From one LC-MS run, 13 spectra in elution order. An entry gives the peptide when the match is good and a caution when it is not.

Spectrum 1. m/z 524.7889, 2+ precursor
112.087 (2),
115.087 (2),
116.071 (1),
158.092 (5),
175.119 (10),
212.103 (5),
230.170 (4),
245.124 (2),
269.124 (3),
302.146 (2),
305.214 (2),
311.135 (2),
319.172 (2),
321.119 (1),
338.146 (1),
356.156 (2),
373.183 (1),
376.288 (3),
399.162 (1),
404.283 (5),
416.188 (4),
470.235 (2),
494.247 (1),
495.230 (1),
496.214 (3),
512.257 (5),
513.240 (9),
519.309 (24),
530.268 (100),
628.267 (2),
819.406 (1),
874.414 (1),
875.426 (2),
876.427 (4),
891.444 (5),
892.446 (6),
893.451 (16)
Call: (tmtpro)-VDPNGSR
Conf.: good, 95%
Fragment annotation:
| m/z | ion |
|---|---|
| 175.119 | y1 |
| 319.172 | y3 |
| 530.268 | y5 |
| 404.283 | b1 |
| 519.309 | b2 |
| 158.092 | y1-17 |
| 245.124 | y2-17 |
| 302.146 | y3-17 |
| 416.188 | y4-17 |
| 512.257 | y5-18 |
| 513.240 | y5-17 |
| 628.267 | y6-17 |
| 376.288 | a1 |
| 212.103 | internal PN |
| 269.124 | internal PNG |
| 356.156 | internal PNGS |
| 112.087 | imm. R-17 |
| 305.214 | intact tag |

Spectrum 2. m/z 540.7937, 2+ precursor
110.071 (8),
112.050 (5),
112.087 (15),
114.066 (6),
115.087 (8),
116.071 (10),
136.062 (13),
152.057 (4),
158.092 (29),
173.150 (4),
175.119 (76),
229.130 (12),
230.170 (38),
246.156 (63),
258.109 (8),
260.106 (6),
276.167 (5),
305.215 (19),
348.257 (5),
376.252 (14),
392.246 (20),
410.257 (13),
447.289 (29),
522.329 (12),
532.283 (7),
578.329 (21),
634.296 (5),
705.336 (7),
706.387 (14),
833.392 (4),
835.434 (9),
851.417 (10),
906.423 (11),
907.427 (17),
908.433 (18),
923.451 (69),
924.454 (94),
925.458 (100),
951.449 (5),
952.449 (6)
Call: (tmtpro)-AAMQEAR
Conf.: firm, 99%
Fragment annotation:
| m/z | ion |
|---|---|
| 175.119 | y1 |
| 246.156 | y2 |
| 634.296 | y5 |
| 705.336 | y6 |
| 376.252 | b1 |
| 447.289 | b2 |
| 578.329 | b3 |
| 706.387 | b4 |
| 835.434 | b5 |
| 158.092 | y1-17 |
| 229.130 | y2-17 |
| 348.257 | a1 |
| 532.283 | precursor-17^2 |
| 112.087 | imm. R-17 |
| 305.215 | intact tag |

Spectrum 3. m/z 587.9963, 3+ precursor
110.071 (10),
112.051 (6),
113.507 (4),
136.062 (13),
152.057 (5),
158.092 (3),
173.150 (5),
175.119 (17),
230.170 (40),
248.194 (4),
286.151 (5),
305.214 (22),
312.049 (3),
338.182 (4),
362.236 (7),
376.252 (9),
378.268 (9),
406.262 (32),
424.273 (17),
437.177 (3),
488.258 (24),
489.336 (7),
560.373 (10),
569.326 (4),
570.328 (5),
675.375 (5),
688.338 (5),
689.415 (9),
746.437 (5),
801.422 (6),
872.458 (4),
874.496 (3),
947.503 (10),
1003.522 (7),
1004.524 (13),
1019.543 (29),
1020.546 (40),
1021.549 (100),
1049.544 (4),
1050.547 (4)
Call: (tmtpro)-NQQIHEQEK(tmtpro)
Conf.: tentative, 45%
Runners-up: (tmtpro)-APSRDEGSLLLGSR, speculative, 10%
Fragment annotation, taking the likeliest candidate:
| m/z | ion |
|---|---|
| 675.375 | b3 |
| 110.071 | imm. H |
| 305.214 | intact tag |

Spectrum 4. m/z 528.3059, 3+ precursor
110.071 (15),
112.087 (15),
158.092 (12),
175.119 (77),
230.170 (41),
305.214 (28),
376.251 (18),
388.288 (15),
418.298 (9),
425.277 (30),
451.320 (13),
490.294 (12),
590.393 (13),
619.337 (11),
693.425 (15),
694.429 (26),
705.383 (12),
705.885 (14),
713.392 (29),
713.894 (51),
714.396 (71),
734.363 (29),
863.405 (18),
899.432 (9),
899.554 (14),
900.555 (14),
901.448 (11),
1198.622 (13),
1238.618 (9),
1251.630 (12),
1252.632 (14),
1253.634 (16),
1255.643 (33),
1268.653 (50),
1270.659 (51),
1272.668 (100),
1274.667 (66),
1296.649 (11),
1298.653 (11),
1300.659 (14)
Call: (tmtpro)-ANEDELK(tmtpro)R
Conf.: firm, 99%
Fragment annotation:
| m/z | ion |
|---|---|
| 175.119 | y1 |
| 425.277 | y4^2 |
| 376.251 | b1 |
| 490.294 | b2 |
| 619.337 | b3 |
| 734.363 | b4 |
| 863.405 | b5 |
| 158.092 | y1-17 |
| 590.393 | y2-17 |
| 112.087 | imm. R-17 |
| 305.214 | intact tag |

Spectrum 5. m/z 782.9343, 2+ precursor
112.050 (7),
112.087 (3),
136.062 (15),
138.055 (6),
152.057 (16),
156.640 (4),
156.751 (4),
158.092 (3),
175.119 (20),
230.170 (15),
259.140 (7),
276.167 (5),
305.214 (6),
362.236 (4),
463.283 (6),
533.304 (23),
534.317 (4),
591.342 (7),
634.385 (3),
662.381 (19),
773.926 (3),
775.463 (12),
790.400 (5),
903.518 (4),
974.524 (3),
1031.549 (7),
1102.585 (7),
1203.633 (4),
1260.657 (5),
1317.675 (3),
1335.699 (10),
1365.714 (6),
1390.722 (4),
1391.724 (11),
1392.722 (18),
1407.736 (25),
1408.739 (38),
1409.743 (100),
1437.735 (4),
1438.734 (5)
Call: (tmtpro)-GTAGAIQEGSITR
Conf.: firm, 99%
Fragment annotation:
| m/z | ion |
|---|---|
| 175.119 | y1 |
| 276.167 | y2 |
| 533.304 | y5 |
| 790.400 | y7 |
| 974.524 | y9 |
| 1031.549 | y10 |
| 1102.585 | y11 |
| 1203.633 | y12 |
| 362.236 | b1 |
| 463.283 | b2 |
| 534.317 | b3 |
| 591.342 | b4 |
| 662.381 | b5 |
| 775.463 | b6 |
| 903.518 | b7 |
| 158.092 | y1-17 |
| 259.140 | y2-17 |
| 634.385 | a5 |
| 773.926 | precursor-18^2 |
| 112.087 | imm. R-17 |
| 305.214 | intact tag |

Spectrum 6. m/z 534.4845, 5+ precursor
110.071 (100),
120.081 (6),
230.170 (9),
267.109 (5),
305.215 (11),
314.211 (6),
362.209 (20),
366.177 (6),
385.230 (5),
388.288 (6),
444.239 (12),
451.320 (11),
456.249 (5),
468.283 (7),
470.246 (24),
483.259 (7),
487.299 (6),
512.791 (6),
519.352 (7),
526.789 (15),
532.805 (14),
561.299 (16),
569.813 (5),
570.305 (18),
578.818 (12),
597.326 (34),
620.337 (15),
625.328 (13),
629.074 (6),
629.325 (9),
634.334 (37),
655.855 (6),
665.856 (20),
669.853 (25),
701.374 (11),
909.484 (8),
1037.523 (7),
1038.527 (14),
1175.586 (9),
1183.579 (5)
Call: (tmtpro)-RFDSELSQAHEEAQREK(tmtpro)
Conf.: firm, 99%
Fragment annotation:
| m/z | ion |
|---|---|
| 451.320 | y1 |
| 468.283 | y5^2 |
| 532.805 | y6^2 |
| 597.326 | y7^2 |
| 665.856 | y8^2 |
| 444.239 | y8^3 |
| 701.374 | y9^2 |
| 362.209 | b3^2 |
| 470.246 | b5^2 |
| 526.789 | b6^2 |
| 570.305 | b7^2 |
| 634.334 | b8^2 |
| 669.853 | b9^2 |
| 561.299 | b7-18^2 |
| 625.328 | b8-18^2 |
| 267.109 | internal HE |
| 110.071 | imm. H |
| 120.081 | imm. F |
| 305.215 | intact tag |

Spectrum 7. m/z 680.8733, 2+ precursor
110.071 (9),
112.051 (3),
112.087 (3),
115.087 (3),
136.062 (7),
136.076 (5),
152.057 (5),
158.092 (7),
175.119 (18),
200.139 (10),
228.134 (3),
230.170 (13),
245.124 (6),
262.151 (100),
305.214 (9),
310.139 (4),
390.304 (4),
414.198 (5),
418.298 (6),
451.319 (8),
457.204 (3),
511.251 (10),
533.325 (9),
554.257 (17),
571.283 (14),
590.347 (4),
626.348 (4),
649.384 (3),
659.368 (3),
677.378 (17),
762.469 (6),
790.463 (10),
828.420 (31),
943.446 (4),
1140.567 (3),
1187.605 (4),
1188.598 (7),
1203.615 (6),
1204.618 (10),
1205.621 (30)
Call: (tmtpro)-LDGSLPPDSR
Conf.: firm, 99%
Fragment annotation:
| m/z | ion |
|---|---|
| 175.119 | y1 |
| 262.151 | y2 |
| 571.283 | y5 |
| 828.420 | y8 |
| 943.446 | y9 |
| 418.298 | b1 |
| 533.325 | b2 |
| 590.347 | b3 |
| 677.378 | b4 |
| 790.463 | b5 |
| 158.092 | y1-17 |
| 245.124 | y2-17 |
| 457.204 | y4-17 |
| 554.257 | y5-17 |
| 659.368 | b4-18 |
| 390.304 | a1 |
| 649.384 | a4 |
| 762.469 | a5 |
| 310.139 | internal PPD |
| 112.087 | imm. R-17 |
| 305.214 | intact tag |

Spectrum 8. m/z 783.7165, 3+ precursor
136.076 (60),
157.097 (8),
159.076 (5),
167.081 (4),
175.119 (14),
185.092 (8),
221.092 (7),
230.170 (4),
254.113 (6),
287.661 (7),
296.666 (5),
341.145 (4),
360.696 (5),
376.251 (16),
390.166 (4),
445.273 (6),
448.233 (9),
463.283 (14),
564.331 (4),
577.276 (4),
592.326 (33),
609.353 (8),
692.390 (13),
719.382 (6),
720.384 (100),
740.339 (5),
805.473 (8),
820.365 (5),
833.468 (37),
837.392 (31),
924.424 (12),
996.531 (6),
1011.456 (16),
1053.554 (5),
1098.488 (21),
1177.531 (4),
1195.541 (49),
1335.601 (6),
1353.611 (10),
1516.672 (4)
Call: (tmtpro)-ASEQIYGTPSSSPYEC(cam)LR
Conf.: firm, 99%
Fragment annotation:
| m/z | ion |
|---|---|
| 175.119 | y1 |
| 448.233 | y3 |
| 577.276 | y4 |
| 740.339 | y5 |
| 837.392 | y6 |
| 924.424 | y7 |
| 1011.456 | y8 |
| 1098.488 | y9 |
| 1195.541 | y10 |
| 1353.611 | y12 |
| 1516.672 | y13 |
| 376.251 | b1 |
| 463.283 | b2 |
| 592.326 | b3 |
| 720.384 | b4 |
| 833.468 | b5 |
| 996.531 | b6 |
| 1053.554 | b7 |
| 820.365 | y6-17 |
| 1177.531 | y10-18 |
| 1335.601 | y12-18 |
| 445.273 | b2-18 |
| 564.331 | a3 |
| 692.390 | a4 |
| 805.473 | a5 |
| 157.097 | internal PS-28 |
| 159.076 | internal GT |
| 167.081 | internal PS-18 |
| 185.092 | internal PS |
| 221.092 | internal YG |
| 390.166 | internal PYE |
| 136.076 | imm. Y |

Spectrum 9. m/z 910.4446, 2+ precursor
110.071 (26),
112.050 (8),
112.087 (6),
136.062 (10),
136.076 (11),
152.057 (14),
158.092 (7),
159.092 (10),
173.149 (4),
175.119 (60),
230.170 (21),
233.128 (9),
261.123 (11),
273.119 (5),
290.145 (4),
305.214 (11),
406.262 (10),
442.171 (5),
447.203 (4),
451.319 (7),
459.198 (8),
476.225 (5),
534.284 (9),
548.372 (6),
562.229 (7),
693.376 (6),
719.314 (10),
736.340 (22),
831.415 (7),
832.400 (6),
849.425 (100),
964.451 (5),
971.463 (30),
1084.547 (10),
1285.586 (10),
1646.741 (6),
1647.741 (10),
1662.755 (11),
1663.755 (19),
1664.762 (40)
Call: (tmtpro)-TEGTYDLPYWDR
Conf.: firm, 99%
Fragment annotation:
| m/z | ion |
|---|---|
| 175.119 | y1 |
| 290.145 | y2 |
| 476.225 | y3 |
| 736.340 | y5 |
| 849.425 | y6 |
| 964.451 | y7 |
| 1285.586 | y10 |
| 406.262 | b1 |
| 693.376 | b4 |
| 971.463 | b6 |
| 1084.547 | b7 |
| 158.092 | y1-17 |
| 273.119 | y2-17 |
| 459.198 | y3-17 |
| 719.314 | y5-17 |
| 831.415 | y6-18 |
| 832.400 | y6-17 |
| 233.128 | internal PY-28 |
| 261.123 | internal PY |
| 447.203 | internal PYW |
| 562.229 | internal PYWD |
| 112.087 | imm. R-17 |
| 136.076 | imm. Y |
| 159.092 | imm. W |
| 305.214 | intact tag |

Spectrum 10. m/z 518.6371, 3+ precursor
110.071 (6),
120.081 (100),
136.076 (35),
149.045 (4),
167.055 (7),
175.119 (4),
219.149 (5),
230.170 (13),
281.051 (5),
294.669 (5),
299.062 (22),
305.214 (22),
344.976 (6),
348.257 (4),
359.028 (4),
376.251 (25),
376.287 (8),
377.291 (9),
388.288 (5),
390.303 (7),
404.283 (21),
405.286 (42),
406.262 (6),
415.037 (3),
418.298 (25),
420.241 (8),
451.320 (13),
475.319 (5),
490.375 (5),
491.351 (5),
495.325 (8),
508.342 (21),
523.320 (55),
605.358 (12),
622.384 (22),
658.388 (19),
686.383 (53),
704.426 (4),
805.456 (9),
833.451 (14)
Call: (tmtpro)-AFYFVNGK(tmtpro)
Conf.: firm, 99%
Fragment annotation:
| m/z | ion |
|---|---|
| 451.320 | y1 |
| 508.342 | y2 |
| 622.384 | y3 |
| 376.251 | b1 |
| 523.320 | b2 |
| 686.383 | b3 |
| 833.451 | b4 |
| 605.358 | y3-17 |
| 704.426 | y4-17 |
| 348.257 | a1 |
| 495.325 | a2 |
| 658.388 | a3 |
| 805.456 | a4 |
| 120.081 | imm. F |
| 136.076 | imm. Y |
| 305.214 | intact tag |

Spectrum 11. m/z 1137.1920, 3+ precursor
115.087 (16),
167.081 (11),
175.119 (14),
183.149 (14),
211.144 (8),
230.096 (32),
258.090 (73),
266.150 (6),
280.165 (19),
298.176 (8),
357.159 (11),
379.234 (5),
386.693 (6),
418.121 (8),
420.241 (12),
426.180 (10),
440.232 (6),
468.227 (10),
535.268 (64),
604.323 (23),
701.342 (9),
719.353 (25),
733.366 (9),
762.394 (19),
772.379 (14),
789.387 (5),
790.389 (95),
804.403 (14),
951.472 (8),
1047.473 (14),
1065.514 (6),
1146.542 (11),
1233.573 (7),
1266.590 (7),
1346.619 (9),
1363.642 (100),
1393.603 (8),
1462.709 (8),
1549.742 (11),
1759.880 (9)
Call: (tmtpro)-DDPSAPC(cam)VSC(cam)PC(cam)PLSVPSNNFAEGC(cam)VLR
Conf.: firm, 99%
Fragment annotation:
| m/z | ion |
|---|---|
| 175.119 | y1 |
| 604.323 | y5 |
| 733.366 | y6 |
| 804.403 | y7 |
| 951.472 | y8 |
| 1065.514 | y9 |
| 1266.590 | y11 |
| 1363.642 | y12 |
| 1462.709 | y13 |
| 1549.742 | y14 |
| 1759.880 | y16 |
| 420.241 | b1 |
| 535.268 | b2 |
| 719.353 | b4 |
| 790.389 | b5 |
| 1047.473 | b7 |
| 1146.542 | b8 |
| 1233.573 | b9 |
| 1393.603 | b10 |
| 1346.619 | y12-17 |
| 701.342 | b4-18 |
| 772.379 | b5-18 |
| 762.394 | a5 |
| 183.149 | internal PL-28 |
| 211.144 | internal PL |
| 230.096 | internal PC(cam)-28 |
| 258.090 | internal PC(cam) |
| 280.165 | internal PLS-18 |
| 298.176 | internal PLS |
| 357.159 | internal PC(cam)V |
| 418.121 | internal C(cam)PC(cam) |
| 468.227 | internal PC(cam)PL |

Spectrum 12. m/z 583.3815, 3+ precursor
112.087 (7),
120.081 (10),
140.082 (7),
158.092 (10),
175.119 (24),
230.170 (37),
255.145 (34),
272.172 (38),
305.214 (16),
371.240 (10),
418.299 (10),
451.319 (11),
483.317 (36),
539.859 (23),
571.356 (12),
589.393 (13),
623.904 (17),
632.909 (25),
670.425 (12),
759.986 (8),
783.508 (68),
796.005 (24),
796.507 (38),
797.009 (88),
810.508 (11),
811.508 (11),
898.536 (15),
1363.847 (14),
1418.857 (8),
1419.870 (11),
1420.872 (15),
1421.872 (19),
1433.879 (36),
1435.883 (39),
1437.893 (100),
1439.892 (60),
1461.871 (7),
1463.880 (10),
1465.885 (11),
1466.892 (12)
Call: (tmtpro)-LK(tmtpro)DIVSLVPR
Conf.: firm, 99%
Fragment annotation:
| m/z | ion |
|---|---|
| 175.119 | y1 |
| 272.172 | y2 |
| 371.240 | y3 |
| 571.356 | y5 |
| 670.425 | y6 |
| 783.508 | y7 |
| 898.536 | y8 |
| 418.299 | b1 |
| 483.317 | b3^2 |
| 539.859 | b4^2 |
| 589.393 | b5^2 |
| 632.909 | b6^2 |
| 158.092 | y1-17 |
| 255.145 | y2-17 |
| 623.904 | b6-18^2 |
| 112.087 | imm. R-17 |
| 305.214 | intact tag |

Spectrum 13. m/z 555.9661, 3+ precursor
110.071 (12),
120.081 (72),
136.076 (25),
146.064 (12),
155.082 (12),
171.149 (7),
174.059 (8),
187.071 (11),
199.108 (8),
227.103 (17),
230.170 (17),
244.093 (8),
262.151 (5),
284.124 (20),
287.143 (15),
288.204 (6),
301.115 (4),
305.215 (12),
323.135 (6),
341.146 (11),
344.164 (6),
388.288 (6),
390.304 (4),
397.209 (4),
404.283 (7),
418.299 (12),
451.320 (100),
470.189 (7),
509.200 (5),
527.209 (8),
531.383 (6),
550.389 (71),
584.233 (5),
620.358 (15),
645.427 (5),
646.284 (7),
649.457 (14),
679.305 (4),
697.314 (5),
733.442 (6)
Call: (ac)-MLGPEGGEGFVVK(tmtpro)
Conf.: firm, 99%
Fragment annotation:
| m/z | ion |
|---|---|
| 451.320 | y1 |
| 550.389 | y2 |
| 649.457 | y3 |
| 174.059 | b1 |
| 287.143 | b2 |
| 344.164 | b3 |
| 146.064 | a1 |
| 155.082 | internal GP |
| 187.071 | internal EG |
| 199.108 | internal PE-28 |
| 227.103 | internal PE |
| 244.093 | internal EGG |
| 284.124 | internal GPE |
| 301.115 | internal GGEG |
| 341.146 | internal GPEG |
| 397.209 | internal LGPE |
| 470.189 | internal PEGGE |
| 527.209 | internal PEGGEG |
| 120.081 | imm. F |
| 305.215 | intact tag |

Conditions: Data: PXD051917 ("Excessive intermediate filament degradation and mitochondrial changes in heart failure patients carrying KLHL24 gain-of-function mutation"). Species: Homo sapiens. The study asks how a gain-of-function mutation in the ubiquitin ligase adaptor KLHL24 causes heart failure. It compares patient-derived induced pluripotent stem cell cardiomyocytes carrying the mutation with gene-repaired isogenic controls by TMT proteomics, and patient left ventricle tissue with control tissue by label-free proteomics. Digestion enzyme: trypsin. MS2 spectra: HCD, acquired on Orbitrap Exploris 480.